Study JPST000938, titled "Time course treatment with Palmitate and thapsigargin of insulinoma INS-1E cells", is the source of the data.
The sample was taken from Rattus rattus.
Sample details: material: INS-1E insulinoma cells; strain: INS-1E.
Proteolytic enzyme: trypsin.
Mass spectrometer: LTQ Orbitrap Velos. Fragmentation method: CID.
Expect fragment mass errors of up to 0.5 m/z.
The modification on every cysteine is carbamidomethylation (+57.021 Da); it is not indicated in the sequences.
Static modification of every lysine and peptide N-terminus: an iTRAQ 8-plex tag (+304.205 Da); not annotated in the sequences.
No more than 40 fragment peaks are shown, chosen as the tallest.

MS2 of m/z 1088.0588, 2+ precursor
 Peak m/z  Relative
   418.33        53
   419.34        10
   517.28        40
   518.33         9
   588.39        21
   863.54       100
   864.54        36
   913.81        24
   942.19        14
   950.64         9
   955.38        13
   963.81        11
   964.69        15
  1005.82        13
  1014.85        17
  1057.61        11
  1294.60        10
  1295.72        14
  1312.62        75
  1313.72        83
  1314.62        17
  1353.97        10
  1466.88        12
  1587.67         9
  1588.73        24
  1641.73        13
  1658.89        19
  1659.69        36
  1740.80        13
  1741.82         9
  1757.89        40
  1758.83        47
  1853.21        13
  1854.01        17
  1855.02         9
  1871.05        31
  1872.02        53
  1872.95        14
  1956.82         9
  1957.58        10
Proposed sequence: IVACDGKNTGSNTTE
Match confidence: 0.99
Other candidates: nothing close
PTMs: only the fixed ones
Calculated mass: 2174.1099 Da
Precursor mass error: -3.1 ppm
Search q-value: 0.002
Protein match: Transcription initiation factor IIA subunit 2 (Gtf2a2, O08950)
Explained peaks: b5 = 863.54 | y10 = 1312.62 | b1 = 418.33 | y14+i = 1758.83 | b2 = 517.28 | y14 = 1757.89 | b5+i = 864.54 | b12^2 = 913.81 | b3 = 588.39 | y13 = 1658.89 | b14^2 = 1014.85 | y10-NH3 = 1295.72 | y13-NH3 = 1641.73 | y14-NH3 = 1740.80 | b8 = 1466.88 | y10-H2O = 1294.60 | b1+i = 419.34 | y14-NH3+i = 1741.82 | b2+i = 518.33 | y12 = 1587.67